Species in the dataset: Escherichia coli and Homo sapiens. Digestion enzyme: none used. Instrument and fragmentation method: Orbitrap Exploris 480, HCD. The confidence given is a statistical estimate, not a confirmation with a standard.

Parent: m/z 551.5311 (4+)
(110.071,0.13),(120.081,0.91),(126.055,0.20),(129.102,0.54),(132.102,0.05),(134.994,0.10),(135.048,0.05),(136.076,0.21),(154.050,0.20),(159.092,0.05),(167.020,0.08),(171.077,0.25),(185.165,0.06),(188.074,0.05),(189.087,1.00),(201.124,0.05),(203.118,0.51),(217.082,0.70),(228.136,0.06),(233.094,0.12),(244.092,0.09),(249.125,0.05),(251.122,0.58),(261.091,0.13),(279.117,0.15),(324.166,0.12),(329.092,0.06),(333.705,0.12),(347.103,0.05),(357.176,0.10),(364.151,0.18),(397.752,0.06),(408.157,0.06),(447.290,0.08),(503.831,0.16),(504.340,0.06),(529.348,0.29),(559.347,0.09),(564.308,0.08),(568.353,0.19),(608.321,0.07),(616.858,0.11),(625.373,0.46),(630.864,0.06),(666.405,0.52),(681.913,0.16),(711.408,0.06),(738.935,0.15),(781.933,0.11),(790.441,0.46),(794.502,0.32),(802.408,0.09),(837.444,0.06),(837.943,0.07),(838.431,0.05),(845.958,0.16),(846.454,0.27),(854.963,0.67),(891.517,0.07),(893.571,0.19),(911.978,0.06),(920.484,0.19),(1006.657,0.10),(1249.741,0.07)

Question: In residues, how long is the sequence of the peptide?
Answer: The peptide has 19 residues.

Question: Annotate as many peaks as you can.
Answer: y1 at 132.102 | y5 at 529.348 | y6 at 666.405 | y6^2 at 333.705 | y7 at 794.502 | y7^2 at 397.752 | y8 at 893.571 | y8^2 at 447.290 | y9 at 1006.657 | y9^2 at 503.831 | y10^2 at 568.353 | y11 at 1249.741 | y11^2 at 625.373 | y12^2 at 681.913 | y13^2 at 738.935 | y14^2 at 790.441 | y15^2 at 854.963 | y16^2 at 920.484 | b2 at 217.082 | b3 at 364.151 | y10-H2O^2 at 559.347 | y11-NH3^2 at 616.858 | y14-NH3^2 at 781.933 | y15-H2O^2 at 845.958 | y15-NH3^2 at 846.454 | y16-NH3^2 at 911.978 | a2 at 189.087 | internal NL at 228.136 | internal ME-CO at 233.094 | internal NE at 244.092 | internal FM-CO at 251.122 | internal ME at 261.091 | internal FM at 279.117 | internal ECN-H2O at 329.092 | internal ECN at 347.103 | internal LNE at 357.176 | internal EFM at 408.157 | immonium H at 110.071 | immonium F at 120.081

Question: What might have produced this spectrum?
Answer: SEFMECNLNELVKHGLRAL
ID confidence: 99%

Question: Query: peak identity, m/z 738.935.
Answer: You are looking at y13^2 at m/z 738.935, which corresponds to the last 13 residues (NLNELVKHGLRAL), charge 2+.